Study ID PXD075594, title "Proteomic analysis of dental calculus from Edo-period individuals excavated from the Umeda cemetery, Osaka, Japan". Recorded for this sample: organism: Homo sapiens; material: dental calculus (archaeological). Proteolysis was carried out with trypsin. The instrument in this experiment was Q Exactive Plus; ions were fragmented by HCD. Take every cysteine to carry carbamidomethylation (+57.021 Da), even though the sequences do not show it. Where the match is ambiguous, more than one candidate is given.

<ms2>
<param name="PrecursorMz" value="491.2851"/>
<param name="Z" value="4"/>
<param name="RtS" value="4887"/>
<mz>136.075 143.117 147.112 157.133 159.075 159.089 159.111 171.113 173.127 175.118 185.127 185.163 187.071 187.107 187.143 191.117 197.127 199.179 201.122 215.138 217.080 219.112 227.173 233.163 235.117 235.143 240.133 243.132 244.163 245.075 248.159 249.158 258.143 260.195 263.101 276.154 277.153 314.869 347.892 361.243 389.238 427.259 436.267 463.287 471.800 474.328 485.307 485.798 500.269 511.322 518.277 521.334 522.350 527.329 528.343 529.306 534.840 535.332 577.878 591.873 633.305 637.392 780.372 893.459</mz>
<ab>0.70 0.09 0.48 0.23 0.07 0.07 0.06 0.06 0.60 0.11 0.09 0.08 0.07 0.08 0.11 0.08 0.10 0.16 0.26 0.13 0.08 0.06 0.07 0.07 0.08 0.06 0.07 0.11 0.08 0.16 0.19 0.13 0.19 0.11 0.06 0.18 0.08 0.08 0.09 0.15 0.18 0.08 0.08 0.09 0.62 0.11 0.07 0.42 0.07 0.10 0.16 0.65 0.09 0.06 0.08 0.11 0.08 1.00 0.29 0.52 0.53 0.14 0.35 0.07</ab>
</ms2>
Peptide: VRRKPFSVVLFDEIEK, probability 99%
Calculated mass: 1961.1098 Da | Bonds covered: 9 of 15 | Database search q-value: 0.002
Annotated peaks:
- y1, 147.112
- y2, 276.154
- y3, 389.238
- y4, 518.277
- y5, 633.305
- y6, 780.372
- y7, 893.459
- b7(2+), 436.267
- b8(2+), 485.798
- b9(2+), 535.332
- b10(2+), 591.873
- y2-H2O, 258.143
- y4-H2O, 500.269
- b7-H2O(2+), 427.259